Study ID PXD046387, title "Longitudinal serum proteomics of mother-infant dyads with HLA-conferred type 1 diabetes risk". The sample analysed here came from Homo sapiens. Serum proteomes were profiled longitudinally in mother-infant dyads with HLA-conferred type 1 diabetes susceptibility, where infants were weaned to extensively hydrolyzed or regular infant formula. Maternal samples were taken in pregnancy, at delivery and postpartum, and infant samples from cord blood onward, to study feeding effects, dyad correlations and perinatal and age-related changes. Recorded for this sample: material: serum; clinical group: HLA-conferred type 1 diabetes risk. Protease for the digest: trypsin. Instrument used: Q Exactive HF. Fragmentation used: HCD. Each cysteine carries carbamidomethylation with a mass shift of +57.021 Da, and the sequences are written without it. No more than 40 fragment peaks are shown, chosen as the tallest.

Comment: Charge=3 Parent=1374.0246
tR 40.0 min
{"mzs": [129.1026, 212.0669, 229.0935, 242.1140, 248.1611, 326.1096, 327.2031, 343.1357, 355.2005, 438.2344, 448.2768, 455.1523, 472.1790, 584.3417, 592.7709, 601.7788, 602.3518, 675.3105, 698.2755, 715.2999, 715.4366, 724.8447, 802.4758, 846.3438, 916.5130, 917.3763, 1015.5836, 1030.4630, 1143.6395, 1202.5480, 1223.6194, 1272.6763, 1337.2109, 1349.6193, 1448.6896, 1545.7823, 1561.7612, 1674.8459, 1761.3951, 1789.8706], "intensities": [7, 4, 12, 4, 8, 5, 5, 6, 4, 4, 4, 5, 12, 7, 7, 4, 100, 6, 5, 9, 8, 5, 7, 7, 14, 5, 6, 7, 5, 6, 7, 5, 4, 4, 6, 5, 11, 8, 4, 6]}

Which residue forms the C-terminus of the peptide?
Lysine, i.e. K.

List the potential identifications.
NNNEKDMALTAFVLISLQEAKDICEEQVNSLPGSITK, probability 0.99

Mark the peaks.
y1-H2O (129.1026), b2-NH3 (212.0669), b2 (229.0935), internal PGS (242.1140), y2 (248.1611), b3-NH3 (326.1096), b3 (343.1357), internal SLPG (355.2005), y4 (448.2768), b4-NH3 (455.1523), b4 (472.1790), y6-H2O (584.3417), b11-H2O 2+ (592.7709), b11 2+ (601.7788), y6 (602.3518), b12 2+ (675.3105), b6-NH3 (698.2755), b6 (715.2999), y7 (715.4366), b13 2+ (724.8447), y8 (802.4758), b7 (846.3438), y9 (916.5130), b8 (917.3763), y10 (1015.5836), b9 (1030.4630), y11 (1143.6395), b11 (1202.5480), b22 2+ (1223.6194), y12 (1272.6763), b12 (1349.6193), b13 (1448.6896), b14 (1561.7612), b15 (1674.8459), y16 (1789.8706)

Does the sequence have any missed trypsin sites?
2 found, after K5 and K21.

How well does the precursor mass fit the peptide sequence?
The m/z calculates to 1374.0241, so the error is +0.4 ppm.